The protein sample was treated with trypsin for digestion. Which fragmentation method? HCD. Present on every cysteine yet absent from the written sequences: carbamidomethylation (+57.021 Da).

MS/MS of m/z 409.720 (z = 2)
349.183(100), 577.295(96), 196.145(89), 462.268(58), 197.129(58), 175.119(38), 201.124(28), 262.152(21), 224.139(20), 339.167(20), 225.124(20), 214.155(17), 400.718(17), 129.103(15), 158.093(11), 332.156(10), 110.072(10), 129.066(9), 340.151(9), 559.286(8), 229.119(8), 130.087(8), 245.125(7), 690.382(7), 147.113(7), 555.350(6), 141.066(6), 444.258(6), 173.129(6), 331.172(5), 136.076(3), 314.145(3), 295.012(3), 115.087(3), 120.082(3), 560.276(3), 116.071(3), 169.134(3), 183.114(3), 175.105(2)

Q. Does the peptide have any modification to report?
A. The answer is no.

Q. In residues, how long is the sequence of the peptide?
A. Peptide length = 7 residues.

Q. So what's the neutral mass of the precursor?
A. The m/z less the proton mass (1.00728), all multiplied by 2, is 817.425 Da.

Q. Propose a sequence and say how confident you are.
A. QLDLSSR
Confidence in the match: high, 90%

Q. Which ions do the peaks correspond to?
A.
158.093  y1-NH3
173.129  LS-CO internal
175.119  y1
183.114  LS-H2O internal
201.124  LS internal
214.155  a2
224.139  b2-H2O
225.124  b2-NH3
229.119  LD internal
245.125  y2-NH3
262.152  y2
331.172  y3-H2O
332.156  y3-NH3
339.167  b3-H2O
340.151  b3-NH3
349.183  y3
400.718  parent-H2O++
444.258  y4-H2O
462.268  y4
559.286  y5-H2O
577.295  y5
690.382  y6

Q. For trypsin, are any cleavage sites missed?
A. No site was missed.

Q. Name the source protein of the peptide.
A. F-box/LRR-repeat protein 17 (FBXL17, Q9UF56), residues 364 to 370; the same sequence is also encoded elsewhere (other genes: 1).

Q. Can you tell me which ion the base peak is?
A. Assignment for m/z 349.183: y3, i.e. the last 3 residues (SSR), charge 1+.

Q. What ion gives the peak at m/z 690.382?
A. Assignment for m/z 690.382: y6, i.e. the last 6 residues (LDLSSR), charge 1+.